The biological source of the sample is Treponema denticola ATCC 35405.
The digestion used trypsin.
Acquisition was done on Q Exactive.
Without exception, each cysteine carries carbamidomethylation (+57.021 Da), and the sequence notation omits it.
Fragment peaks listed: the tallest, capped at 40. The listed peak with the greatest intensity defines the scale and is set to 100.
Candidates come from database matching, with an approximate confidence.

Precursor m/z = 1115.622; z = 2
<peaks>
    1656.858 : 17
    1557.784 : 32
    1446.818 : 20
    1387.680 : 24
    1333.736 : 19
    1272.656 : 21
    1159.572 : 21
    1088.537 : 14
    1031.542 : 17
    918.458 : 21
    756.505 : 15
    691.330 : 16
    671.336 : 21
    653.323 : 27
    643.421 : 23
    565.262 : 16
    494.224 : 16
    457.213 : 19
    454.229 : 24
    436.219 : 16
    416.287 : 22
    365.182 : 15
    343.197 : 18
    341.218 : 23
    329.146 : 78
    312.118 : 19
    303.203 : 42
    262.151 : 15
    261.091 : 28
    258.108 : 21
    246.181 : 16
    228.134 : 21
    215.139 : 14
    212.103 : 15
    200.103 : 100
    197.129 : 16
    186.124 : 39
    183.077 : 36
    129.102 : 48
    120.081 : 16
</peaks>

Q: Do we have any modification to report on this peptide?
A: None to report.

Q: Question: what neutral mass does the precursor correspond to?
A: 2229.229 Da. Working: subtract the proton mass 1.00728 from the m/z, then multiply by 2.

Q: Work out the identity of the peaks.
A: [(120.081, "Imm-F"), (183.077, "b2-NH3"), (186.124, "int GK"), (197.129, "int IT-H2O"), (200.103, "b2"), (215.139, "int IT"), (228.134, "int LN"), (246.181, "y2"), (258.108, "int QE"), (303.203, "y3"), (312.118, "b3-NH3"), (329.146, "b3"), (341.218, "int LNL"), (343.197, "int LGTA"), (416.287, "y4"), (653.323, "b7-H2O"), (671.336, "b7"), (756.505, "y7"), (1333.736, "y12"), (1446.818, "y13")]

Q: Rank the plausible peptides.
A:
1. AQELGTAIITEEAFLNLIGKV (99%)

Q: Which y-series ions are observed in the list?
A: y2, y3, y4, y7, y12 and y13.

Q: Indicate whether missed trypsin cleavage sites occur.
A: 1 altogether: after K20.

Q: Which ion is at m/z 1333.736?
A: m/z 1333.736 = y12; the last 12 residues (TEEAFLNLIGKV), charge 1+.

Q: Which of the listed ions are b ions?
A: b2, b3 and b7.